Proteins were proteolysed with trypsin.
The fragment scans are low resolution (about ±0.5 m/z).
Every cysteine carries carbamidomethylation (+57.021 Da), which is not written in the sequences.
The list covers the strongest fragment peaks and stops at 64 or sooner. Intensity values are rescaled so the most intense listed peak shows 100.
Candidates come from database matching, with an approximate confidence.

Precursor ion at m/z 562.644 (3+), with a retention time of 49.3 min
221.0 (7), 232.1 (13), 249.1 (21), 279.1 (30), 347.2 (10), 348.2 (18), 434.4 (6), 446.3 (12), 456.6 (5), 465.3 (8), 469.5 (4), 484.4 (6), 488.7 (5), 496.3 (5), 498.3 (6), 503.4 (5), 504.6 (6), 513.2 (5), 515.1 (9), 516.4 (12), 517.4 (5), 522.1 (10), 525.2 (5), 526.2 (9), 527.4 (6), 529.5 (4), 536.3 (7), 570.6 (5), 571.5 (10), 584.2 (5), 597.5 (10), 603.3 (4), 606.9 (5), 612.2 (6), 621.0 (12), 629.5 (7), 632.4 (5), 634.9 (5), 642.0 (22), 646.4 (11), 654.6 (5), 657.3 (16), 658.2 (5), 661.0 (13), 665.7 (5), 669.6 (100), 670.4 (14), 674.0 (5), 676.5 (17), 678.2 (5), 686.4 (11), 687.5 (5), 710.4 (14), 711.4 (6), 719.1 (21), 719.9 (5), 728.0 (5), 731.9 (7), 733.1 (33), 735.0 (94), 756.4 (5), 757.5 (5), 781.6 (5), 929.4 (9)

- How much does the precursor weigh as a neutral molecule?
  1684.910 Da, obtained as 3 × (m/z − 1.00728).

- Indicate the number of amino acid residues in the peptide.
  The peptide is 17 residues long.

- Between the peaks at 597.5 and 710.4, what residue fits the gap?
  Gap of 112.9 observed, consistent with residue mass 113.1 for leucine or isoleucine (L/I).

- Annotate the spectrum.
  232.1 y(2), 347.2 y(3), 446.3 y(4), 646.4 y(6), 733.1 y(7), 526.2 b(5), 597.5 b(6), 710.4 b(7), 781.6 b(8), 570.6 b(12)^2+, 621.0 b(13)^2+, 728.0 b(15)^2+, 756.4 b(16)^2+, 719.1 b(15)-H2O^2+, 711.4 b(7) iso1

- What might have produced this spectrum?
  GKLNLAIADGSVTVDGR (firm, 99%)

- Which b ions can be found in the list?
  b5, b6, b7, b8, b12, b13, b15 and b16.

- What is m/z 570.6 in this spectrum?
  The ion at m/z 570.6 is b(12)^2+, corresponding to the first 12 residues (GKLNLAIADGSV), charge 2+.